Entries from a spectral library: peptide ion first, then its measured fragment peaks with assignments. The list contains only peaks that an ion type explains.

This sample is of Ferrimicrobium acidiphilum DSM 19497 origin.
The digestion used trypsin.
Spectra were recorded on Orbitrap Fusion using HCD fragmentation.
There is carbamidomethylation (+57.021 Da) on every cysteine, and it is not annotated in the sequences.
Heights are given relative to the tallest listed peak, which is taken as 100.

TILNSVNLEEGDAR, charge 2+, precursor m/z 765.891
187.144 <53.3> a2
215.139 <54.0> b2
228.136 <18.6> internal LN
246.156 <27.5> y2
676.293 <25.2> y6
756.889 <20.3> p-H2O^2+
789.381 <20.5> y7
903.418 <100.0> y8
1002.488 <49.8> y9
1089.519 <54.1> y10
1203.566 <81.4> y11
1316.649 <92.8> y12
Estimated confidence: 0.99